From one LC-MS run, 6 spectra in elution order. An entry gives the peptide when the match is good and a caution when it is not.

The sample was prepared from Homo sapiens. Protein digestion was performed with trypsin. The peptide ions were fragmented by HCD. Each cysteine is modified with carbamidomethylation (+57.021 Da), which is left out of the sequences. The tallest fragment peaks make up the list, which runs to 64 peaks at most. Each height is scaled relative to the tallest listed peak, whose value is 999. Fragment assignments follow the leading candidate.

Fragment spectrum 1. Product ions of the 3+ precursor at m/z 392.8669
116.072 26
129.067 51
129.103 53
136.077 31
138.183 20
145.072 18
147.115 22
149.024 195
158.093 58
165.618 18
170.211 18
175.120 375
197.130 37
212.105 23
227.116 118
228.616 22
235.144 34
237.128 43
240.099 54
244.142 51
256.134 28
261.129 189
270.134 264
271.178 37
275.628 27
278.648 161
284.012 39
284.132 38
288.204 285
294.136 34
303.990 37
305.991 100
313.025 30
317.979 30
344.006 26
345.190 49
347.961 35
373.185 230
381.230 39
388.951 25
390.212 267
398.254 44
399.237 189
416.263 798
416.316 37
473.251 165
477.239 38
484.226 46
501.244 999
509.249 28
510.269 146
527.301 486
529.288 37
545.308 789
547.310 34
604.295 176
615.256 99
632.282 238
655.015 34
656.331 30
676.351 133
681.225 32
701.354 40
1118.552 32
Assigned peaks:
mz,ion
158.093,y1-NH3
175.120,y1
227.116,b2-NH3
244.142,b2
271.178,y2-NH3
288.204,y2
345.190,a3
373.185,b3
398.254,y3-H2O
399.237,y3-NH3
416.263,y3
473.251,a4
501.244,b4
527.301,y4-H2O
545.308,y4
615.256,b5-NH3
632.282,b5
676.351,y5
Match: SREQMEQLR
Chance of being right: 99%
Mods: none | Error: +6.1 ppm | Intensity explained: 65% | Bond coverage: 7 of 8 | Protein match: Cingulin-like protein 1 (CGNL1, Q0VF96)

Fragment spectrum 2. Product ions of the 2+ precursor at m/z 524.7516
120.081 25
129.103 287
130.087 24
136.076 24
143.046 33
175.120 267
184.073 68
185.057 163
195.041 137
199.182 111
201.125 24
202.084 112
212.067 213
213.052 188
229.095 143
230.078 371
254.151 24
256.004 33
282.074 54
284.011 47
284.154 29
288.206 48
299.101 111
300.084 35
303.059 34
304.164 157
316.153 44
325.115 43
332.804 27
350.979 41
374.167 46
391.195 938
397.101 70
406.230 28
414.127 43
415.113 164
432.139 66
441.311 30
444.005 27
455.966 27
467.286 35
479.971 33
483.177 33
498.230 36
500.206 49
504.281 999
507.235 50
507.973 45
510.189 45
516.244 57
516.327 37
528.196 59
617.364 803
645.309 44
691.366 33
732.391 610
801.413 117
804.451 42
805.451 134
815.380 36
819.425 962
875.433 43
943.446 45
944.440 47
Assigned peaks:
mz,ion
175.120,y1
201.125,int. LS
202.084,a2
212.067,b2-H2O
213.052,b2-NH3
230.078,b2
299.101,b3-H2O
300.084,b3-NH3
304.164,y2
316.153,int. SDL
374.167,y3-NH3
391.195,y3
414.127,b4-H2O
415.113,b4-NH3
432.139,b4
504.281,y4
528.196,b5-NH3
617.364,y5
732.391,y6
801.413,y7-H2O
819.425,y7
Match: N[Deamidated]NSDLLSER
Chance of being right: 65%
Alternatives: NN[Deamidated]SDLLSER, 35%
The peaks do not settle the modification site.
Protein match: Cingulin-like protein 1 (CGNL1, Q0VF96)

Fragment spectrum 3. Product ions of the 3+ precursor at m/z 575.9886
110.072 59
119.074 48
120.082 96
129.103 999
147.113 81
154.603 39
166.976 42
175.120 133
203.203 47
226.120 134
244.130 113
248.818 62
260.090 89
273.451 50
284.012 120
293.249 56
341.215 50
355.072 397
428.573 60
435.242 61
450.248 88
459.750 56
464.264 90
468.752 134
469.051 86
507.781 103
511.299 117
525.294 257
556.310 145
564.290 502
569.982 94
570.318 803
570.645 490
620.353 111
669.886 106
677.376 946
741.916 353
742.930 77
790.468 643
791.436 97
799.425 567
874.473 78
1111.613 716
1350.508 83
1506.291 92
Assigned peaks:
mz,ion
110.072,H immonium
120.082,F immonium
175.120,y1
226.120,b2-H2O
244.130,b2
260.090,int. DGS
450.248,y3
459.750,b9-H2O^2+
464.264,y7^2+
468.752,b9^2+
507.781,y8^2+
525.294,b10^2+
556.310,y9^2+
564.290,y4
569.982,p-H2O^3+
570.318,p-NH3^3+
620.353,y10^2+
669.886,y11^2+
677.376,y5
741.916,y13^2+
790.468,y6
799.425,b8
1111.613,y9
Match: KDGSVKPSHLLNFQR
Chance of being right: 99%
Mods: none | Error: +6.8 ppm | Intensity explained: 66% | Bond coverage: 11 of 14 | Protein match: Cingulin-like protein 1 (CGNL1, Q0VF96)

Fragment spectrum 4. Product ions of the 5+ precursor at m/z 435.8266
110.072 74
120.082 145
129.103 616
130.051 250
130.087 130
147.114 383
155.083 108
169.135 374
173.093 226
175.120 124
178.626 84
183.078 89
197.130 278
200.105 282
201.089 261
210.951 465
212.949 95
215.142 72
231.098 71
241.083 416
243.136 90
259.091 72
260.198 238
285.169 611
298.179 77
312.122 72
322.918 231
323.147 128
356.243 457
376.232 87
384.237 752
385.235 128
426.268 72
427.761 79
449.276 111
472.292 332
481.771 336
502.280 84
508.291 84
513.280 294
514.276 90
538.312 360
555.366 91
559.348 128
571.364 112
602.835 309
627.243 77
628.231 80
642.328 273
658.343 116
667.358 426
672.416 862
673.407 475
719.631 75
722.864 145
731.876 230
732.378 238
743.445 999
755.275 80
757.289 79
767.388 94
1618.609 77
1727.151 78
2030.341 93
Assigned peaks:
mz,ion
129.103,y1-H2O
130.087,y1-NH3
147.114,y1
285.169,b2
356.243,a3
384.237,b3
449.276,y4
481.771,y8^2+
513.280,b4
538.312,y9^2+
602.835,y10^2+
642.328,b5
658.343,y11-H2O^2+
667.358,y11^2+
722.864,y12-H2O^2+
731.876,y12^2+
732.378,y12^2+ isotope
767.388,y13^2+
Match: RQVEEAEEEIDRLESSKK
Chance of being right: 99%
Mods: none | Error: +6.9 ppm | Intensity explained: 41% | Bond coverage: 11 of 17 | Protein match: Cingulin-like protein 1 (CGNL1, Q0VF96)

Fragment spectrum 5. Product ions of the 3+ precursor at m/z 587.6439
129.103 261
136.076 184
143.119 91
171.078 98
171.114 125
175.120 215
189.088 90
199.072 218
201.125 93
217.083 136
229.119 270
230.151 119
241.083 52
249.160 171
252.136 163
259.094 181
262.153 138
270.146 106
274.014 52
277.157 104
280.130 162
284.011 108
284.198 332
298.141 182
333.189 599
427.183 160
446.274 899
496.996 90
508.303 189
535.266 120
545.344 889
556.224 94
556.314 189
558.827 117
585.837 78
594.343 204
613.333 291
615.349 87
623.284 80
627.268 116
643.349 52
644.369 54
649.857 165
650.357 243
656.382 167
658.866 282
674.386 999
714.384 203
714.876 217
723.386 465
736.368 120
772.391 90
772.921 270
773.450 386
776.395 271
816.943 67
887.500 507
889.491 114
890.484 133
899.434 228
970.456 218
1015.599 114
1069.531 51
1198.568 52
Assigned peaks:
mz,ion
175.120,y1
189.088,a2
199.072,b2-H2O
201.125,int. VE-CO
217.083,b2
229.119,int. VE
230.151,int. TK
241.083,int. EE-H2O
259.094,int. EE
262.153,y2
284.198,int. VLA
298.141,b3-H2O
333.189,y3
427.183,b4-H2O
446.274,y4
508.303,y9^2+
535.266,b10-H2O^2+
545.344,y5
556.224,b5-H2O
558.827,y10^2+
585.837,y11-NH3^2+
594.343,y11^2+
627.268,b6-H2O
649.857,y12-H2O^2+
650.357,y12-NH3^2+
656.382,y6-H2O
658.866,y12^2+
674.386,y6
714.384,y13-H2O^2+
723.386,y13^2+
772.921,y14^2+
773.450,y7
887.500,y8
970.456,b9-H2O
1015.599,y9
1069.531,b10-H2O
1198.568,b11-H2O
Match: ESVEEATKNVEVLASR
Chance of being right: 99%
Mods: none | Error: +8.3 ppm | Intensity explained: 72% | Bond coverage: 14 of 15 | Protein match: Cingulin-like protein 1 (CGNL1, Q0VF96)

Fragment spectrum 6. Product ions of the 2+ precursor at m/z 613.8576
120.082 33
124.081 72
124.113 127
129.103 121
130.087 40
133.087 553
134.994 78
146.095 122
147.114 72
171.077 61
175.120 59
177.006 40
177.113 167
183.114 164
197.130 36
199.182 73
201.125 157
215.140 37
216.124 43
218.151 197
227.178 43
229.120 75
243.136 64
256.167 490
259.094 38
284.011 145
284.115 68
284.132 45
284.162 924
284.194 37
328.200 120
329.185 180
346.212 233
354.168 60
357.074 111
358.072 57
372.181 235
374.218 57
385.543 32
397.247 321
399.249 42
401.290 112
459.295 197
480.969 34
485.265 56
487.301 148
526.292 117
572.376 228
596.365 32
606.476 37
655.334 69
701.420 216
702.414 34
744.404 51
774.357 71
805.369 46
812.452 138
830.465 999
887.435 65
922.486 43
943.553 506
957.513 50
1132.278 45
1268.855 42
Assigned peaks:
mz,ion
129.103,y1-H2O
130.087,y1-NH3
147.114,y1
171.077,b2
199.182,int. LI-CO
201.125,y2-NH3
215.140,int. IE-CO
218.151,y2
227.178,int. LI
243.136,int. IE
256.167,a3
259.094,int. EE
284.162,b3
328.200,y3-H2O
329.185,y3-NH3
346.212,y3
354.168,int. IEE-H2O
372.181,int. IEE
397.247,b4
459.295,y4
485.265,int. LIEE
526.292,b5
572.376,y5
655.334,b6
701.420,y6
812.452,y7-H2O
830.465,y7
943.553,y8
Match: [Acetyl]-GALIEELLQAK
Chance of being right: 99%
Mods: acetylation on the N-terminus | Error: +7.2 ppm | Intensity explained: 67% | Bond coverage: 9 of 10 | Protein match: Cingulin-like protein 1 (CGNL1, Q0VF96)